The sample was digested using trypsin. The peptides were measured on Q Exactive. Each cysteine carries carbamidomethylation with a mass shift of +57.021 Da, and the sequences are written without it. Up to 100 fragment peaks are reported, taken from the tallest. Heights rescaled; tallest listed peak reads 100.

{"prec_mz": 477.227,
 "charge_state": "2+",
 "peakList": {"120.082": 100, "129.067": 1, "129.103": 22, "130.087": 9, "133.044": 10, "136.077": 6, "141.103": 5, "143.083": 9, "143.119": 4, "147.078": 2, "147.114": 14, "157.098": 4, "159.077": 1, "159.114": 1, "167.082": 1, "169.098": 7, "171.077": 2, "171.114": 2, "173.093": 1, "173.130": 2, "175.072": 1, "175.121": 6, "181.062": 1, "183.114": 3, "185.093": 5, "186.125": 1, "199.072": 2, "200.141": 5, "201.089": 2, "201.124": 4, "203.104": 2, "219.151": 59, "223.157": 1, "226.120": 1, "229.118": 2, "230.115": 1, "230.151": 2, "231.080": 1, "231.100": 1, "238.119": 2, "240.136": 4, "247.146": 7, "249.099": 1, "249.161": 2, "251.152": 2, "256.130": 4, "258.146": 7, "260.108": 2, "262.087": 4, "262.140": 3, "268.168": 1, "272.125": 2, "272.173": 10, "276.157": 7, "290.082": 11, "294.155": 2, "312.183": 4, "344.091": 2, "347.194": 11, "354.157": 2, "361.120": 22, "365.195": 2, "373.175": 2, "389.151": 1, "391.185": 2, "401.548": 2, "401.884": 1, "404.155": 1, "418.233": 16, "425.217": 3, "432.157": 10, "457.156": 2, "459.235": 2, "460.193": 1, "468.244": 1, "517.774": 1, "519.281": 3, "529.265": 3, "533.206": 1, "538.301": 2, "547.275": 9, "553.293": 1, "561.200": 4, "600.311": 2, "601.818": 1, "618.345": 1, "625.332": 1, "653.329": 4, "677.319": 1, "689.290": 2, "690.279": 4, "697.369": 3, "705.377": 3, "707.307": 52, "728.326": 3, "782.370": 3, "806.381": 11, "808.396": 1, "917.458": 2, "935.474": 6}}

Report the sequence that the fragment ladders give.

The precursor ion at m/z 477.227 carries charge 2+, so its neutral mass is 952.439 Da.

y ions in order from the C-terminus, measured from water plus a proton (19.018):
y1 147.114: +128.096 = K
y2 276.157: +129.043 = E
y3 347.194: +71.037 = A
y4 418.233: +71.039 = A
y5 547.275: +129.042 = E
y6 707.307: +160.032 = C(+57.02)
y7 806.381: +99.074 = V
The whole peptide (MH+) lies 147.07 above the last y ion, matching F

Result: FVCEAAEK, 952.432 Da (calculated).

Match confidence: near certain, 99%
Fragment matches:
- immonium F, 120.08
- y1-H2O, 129.10
- y1-NH3, 130.09
- immonium C(cam), 133.04
- int. AA, 143.08
- y1, 147.11
- int. EA-CO, 173.09
- int. EA, 201.09
- a2, 219.15
- b2, 247.15
- y2-H2O, 258.15
- int. VC, 260.11
- int. CE-CO, 262.09
- int. EAA, 272.13
- y2, 276.16
- int. CE, 290.08
- y3, 347.19
- y6++, 354.16
- int. CEA, 361.12
- int. VCE, 389.15
- y4, 418.23
- int. CEAA, 432.16
- y5-H2O, 529.27
- y5, 547.28
- y6-H2O, 689.29
- y6-NH3, 690.28
- y6, 707.31
- y7, 806.38